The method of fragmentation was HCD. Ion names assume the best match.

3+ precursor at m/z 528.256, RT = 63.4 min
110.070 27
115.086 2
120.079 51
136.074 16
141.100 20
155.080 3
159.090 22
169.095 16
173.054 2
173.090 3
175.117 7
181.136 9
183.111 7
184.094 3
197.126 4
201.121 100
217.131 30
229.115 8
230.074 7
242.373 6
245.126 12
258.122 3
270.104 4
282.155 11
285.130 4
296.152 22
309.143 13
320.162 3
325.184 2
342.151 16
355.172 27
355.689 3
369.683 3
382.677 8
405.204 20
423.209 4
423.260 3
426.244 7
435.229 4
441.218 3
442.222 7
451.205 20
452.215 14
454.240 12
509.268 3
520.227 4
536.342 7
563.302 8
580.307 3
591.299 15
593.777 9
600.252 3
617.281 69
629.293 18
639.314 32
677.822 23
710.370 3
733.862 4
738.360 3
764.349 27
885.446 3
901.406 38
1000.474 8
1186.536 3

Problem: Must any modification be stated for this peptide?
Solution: No, none to report.

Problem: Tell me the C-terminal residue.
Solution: It is arginine (R).

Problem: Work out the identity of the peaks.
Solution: 110.070: imm H; 120.079: imm F; 141.100: internal PA-CO; 159.090: imm W; 169.095: internal PA; 175.117: y1; 201.121: a2; 217.131: internal FP-CO; 229.115: b2; 245.126: internal FP; 258.122: internal AW; 285.130: internal HF; 309.143: y5++; 355.172: internal PAW; 382.677: y6++; 405.204: y3; 423.209: internal WVH; 451.205: y7++; 452.215: y11+++; 454.240: internal PAWV; 520.227: y4; 591.299: internal PAWVH; 593.777: y9++; 600.252: y5-NH3; 617.281: y5; 629.293: y10++; 677.822: y11++; 738.360: internal PAWVHF; 764.349: y6; 901.406: y7; 1000.474: y8; 1186.536: y9

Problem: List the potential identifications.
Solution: DLPAWVHFPDTER
Chance of being right: 99%